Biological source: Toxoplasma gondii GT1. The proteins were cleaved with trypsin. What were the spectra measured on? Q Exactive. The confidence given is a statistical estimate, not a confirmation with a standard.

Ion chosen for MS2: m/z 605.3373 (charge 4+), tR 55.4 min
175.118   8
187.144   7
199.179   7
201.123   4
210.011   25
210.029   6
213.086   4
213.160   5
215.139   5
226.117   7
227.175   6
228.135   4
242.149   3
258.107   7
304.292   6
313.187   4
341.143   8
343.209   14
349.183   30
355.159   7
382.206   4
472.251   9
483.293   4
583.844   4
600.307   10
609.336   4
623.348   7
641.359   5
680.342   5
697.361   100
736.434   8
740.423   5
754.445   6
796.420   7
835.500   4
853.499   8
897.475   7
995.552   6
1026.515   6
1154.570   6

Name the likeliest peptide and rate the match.
ILGAGAASIVIQAVQETVPQEPAR (99%)

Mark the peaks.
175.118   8 y1
187.144   7 unassigned
199.179   7 a2
201.123   4 internal-SI
210.011   25 unassigned
210.029   6 unassigned
213.086   4 unassigned
213.160   5 internal-IV
215.139   5 unassigned
226.117   7 internal-PQ
227.175   6 b2
228.135   4 internal-VQ
242.149   3 internal-IQ
258.107   7 internal-QE
304.292   6 unassigned
313.187   4 internal-IQA
341.143   8 unassigned
343.209   14 y3
349.183   30 y6^2
355.159   7 internal-PQE
382.206   4 unassigned
472.251   9 y4
483.293   4 b6
583.844   4 unassigned
600.307   10 y5
609.336   4 unassigned
623.348   7 b8-18
641.359   5 b8
680.342   5 y6-17
697.361   100 y6
736.434   8 b9-18
740.423   5 unassigned
754.445   6 b9
796.420   7 y7
835.500   4 b10-18
853.499   8 b10
897.475   7 y8
995.552   6 unassigned
1026.515   6 y9
1154.570   6 y10

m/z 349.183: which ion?
m/z 349.183 represents y6^2, namely the last 6 residues (PQEPAR), charge 2+.

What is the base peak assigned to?
The m/z 697.361 peak is y6, meaning the last 6 residues (PQEPAR), charge 1+.

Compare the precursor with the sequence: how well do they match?
A theoretical m/z of 605.3392 puts the error at -3.2 ppm.